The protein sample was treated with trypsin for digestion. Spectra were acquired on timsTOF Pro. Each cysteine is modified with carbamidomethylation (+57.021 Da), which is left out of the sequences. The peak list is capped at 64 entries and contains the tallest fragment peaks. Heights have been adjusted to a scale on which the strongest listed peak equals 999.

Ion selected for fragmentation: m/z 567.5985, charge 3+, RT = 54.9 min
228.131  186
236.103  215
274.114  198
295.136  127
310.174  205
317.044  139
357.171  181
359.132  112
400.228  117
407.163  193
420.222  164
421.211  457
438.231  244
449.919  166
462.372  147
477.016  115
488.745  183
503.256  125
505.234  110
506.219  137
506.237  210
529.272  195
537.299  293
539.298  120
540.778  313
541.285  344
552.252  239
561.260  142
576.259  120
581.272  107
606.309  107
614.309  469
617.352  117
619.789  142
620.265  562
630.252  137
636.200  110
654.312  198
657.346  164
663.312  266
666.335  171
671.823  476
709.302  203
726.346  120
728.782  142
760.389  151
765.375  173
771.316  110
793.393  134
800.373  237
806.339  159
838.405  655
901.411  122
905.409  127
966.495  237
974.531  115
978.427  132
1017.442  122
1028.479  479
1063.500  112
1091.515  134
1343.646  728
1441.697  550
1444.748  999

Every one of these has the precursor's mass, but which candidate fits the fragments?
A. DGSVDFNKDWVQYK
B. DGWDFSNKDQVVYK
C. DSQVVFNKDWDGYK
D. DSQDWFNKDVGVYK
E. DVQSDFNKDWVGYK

A, which is DGSVDFNKDWVQYK.

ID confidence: confident
Peak assignments: 310.174 = y2 +YK; 438.231 = y3 +Q; 537.299 = y4 +V; 838.405 = y6 +DW; 966.495 = y7 +K; 540.778 = y8++ +N; 614.309 = y9++ +F; 671.823 = y10++ +D; 1441.697 = y11 +V; 793.393 = y13++ +GS; 978.427 = b9; 420.222 = y3-H2O; 421.211 = y3-NH3; 1063.500 = y8-NH3; 663.312 = y10-NH3++; 529.272 = KDWV internal